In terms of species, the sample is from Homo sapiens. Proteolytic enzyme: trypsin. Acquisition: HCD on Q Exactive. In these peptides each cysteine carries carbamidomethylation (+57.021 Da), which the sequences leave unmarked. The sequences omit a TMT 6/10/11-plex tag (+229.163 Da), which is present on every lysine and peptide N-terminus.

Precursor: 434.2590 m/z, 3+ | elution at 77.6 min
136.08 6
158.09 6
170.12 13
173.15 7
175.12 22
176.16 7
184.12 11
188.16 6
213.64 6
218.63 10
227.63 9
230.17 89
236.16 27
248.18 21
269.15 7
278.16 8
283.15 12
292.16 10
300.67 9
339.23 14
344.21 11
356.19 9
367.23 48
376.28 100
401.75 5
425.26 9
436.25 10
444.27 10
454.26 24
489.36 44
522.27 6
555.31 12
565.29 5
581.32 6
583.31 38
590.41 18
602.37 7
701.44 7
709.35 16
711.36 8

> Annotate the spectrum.
y1 (376.28) | intact tag (230.17) | b1 (367.23) | y2 (489.36) | b3 (583.31) | b2 (454.26) | y3 (590.41) | a1 (339.23) | b3-H2O++ (283.15) | a3 (555.31) | b1++ (184.12) | b2-H2O++ (218.63) | b2-H2O (436.25) | b3++ (292.16) | b2++ (227.63) | b4++ (356.19) | b4 (711.36) | y4-NH3 (701.44) | b3-H2O (565.29)

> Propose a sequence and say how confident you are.
HSEQTLK [high]

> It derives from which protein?
Archaemetzincin-2 (AMZ2, Q86W34), residues 6 to 12.

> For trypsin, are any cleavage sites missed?
Zero missed sites.